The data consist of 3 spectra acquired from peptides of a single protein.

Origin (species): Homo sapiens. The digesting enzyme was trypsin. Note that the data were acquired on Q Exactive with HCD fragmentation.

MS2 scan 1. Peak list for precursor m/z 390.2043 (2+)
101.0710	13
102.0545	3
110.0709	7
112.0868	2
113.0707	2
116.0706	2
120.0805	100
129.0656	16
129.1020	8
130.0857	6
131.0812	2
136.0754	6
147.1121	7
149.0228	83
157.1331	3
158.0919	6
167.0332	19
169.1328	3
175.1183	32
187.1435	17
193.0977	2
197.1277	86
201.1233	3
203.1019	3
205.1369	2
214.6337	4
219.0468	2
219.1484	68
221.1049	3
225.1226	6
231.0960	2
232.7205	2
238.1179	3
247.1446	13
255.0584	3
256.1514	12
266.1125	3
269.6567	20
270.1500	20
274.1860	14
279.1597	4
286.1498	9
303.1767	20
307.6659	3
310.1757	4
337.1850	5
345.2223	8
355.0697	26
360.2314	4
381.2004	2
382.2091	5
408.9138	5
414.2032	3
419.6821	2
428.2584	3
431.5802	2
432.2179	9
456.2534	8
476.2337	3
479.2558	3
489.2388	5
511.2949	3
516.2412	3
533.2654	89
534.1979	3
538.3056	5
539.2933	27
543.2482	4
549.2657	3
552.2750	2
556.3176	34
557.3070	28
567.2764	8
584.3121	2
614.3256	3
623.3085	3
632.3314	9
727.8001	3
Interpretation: FVTEGAR [0.99]
Peak annotations:
ion	m/z
E immonium	102.0545
R-NH3 immonium	112.0868
F immonium	120.0805
y1-NH3	158.0919
y1	175.1183
a2	219.1484
b2	247.1446
y3-NH3	286.1498
y3	303.1767
y6-H2O 2+	307.6659
p-H2O 2+	381.2004
y4-H2O	414.2032
y4	432.2179
b5-H2O	516.2412
y5	533.2654
y6-H2O	614.3256
y6	632.3314

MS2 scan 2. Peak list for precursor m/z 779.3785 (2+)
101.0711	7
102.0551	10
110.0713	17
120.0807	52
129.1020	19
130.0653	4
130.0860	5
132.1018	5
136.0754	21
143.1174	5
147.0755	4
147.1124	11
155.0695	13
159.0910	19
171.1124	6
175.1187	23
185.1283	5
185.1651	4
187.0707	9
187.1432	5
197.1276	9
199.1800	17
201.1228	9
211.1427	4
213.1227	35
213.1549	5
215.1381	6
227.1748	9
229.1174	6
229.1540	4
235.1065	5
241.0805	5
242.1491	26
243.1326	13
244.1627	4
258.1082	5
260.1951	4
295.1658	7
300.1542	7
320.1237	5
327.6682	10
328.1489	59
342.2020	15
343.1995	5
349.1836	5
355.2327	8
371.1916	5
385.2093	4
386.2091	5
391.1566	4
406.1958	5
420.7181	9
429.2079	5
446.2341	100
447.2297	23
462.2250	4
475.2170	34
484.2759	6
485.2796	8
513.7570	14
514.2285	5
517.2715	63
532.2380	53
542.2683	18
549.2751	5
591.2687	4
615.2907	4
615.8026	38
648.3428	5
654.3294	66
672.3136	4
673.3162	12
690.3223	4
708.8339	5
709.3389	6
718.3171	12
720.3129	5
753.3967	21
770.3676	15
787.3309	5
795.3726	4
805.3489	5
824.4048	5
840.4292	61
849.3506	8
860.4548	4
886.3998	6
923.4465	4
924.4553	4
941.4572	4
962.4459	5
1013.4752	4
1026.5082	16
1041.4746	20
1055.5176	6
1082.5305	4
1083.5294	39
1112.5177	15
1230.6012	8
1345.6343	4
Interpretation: [+27.9949]-IADFGWSVHAPSSR [0.90]
Peak annotations:
ion	m/z
H immonium	110.0713
F immonium	120.0807
W immonium	159.0910
y1	175.1187
a2	185.1283
int. AD	187.0707
b2	213.1227
a3	300.1542
int. DFG	320.1237
b3	328.1489
y3	349.1836
y8 2+	420.7181
y4-NH3	429.2079
y4	446.2341
b4	475.2170
y9 2+	513.7570
b5-H2O	514.2285
y5	517.2715
b5	532.2380
y10 2+	542.2683
y11 2+	615.8026
y6	654.3294
y12 2+	673.3162
a6	690.3223
y13 2+	708.8339
y13 2+ isotope	709.3389
b6	718.3171
y7	753.3967
p-H2O 2+	770.3676
b7-H2O	787.3309
b7	805.3489
y8	840.4292
b8-H2O	886.3998
a9	1013.4752
y9	1026.5082
b9	1041.4746
y10	1083.5294
b10	1112.5177
y11	1230.6012
y12	1345.6343

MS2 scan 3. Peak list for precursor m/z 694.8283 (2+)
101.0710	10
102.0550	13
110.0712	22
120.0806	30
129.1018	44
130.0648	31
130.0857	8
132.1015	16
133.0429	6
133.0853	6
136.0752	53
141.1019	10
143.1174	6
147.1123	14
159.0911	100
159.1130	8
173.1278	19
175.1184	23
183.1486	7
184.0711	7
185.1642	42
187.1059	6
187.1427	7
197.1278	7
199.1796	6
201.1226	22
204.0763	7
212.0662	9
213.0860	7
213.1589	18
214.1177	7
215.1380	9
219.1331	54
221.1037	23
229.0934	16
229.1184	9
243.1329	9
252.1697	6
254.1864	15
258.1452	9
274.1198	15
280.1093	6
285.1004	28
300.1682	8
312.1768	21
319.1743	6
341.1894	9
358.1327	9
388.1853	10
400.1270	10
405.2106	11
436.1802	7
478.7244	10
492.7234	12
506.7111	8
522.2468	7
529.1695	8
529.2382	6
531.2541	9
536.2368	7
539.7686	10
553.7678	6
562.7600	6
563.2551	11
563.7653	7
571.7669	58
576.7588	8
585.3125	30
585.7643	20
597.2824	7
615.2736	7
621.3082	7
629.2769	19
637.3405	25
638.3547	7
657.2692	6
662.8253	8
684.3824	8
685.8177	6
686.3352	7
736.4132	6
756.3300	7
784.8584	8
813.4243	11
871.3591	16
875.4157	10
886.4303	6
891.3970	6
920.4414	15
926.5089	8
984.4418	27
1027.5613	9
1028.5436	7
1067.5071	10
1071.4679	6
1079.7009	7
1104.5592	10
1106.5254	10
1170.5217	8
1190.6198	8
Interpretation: M[+15.9949]HDEKVDLWSL [0.99]
Peak annotations:
ion	m/z
E immonium	102.0550
H immonium	110.0712
y1	132.1015
W immonium	159.0911
y2-H2O	201.1226
y2	219.1331
b2-CH4SO	221.1037
b2	285.1004
b3	400.1270
y3	405.2106
b7 2+	436.1802
b8 2+	492.7234
b4	529.1695
b9-H2O 2+	576.7588
b9 2+	585.7643
y10 2+	621.3082
b10 2+	629.2769
b5	657.2692
p-CH4SO 2+	662.8253
p-H2O 2+	685.8177
b6	756.3300
b7	871.3591
b8-CH4SO	920.4414
b8	984.4418
y9	1104.5592
b9-CH4SO	1106.5254
b9	1170.5217

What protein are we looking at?
Aurora kinase A (AURKA, O14965).

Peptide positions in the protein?
IADFGWSVHAPSSR (272-285), MHDEKVDLWSL (305-315), FVTEGAR (351-357).

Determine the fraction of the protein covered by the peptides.
32 of 403 amino acid residues (8%).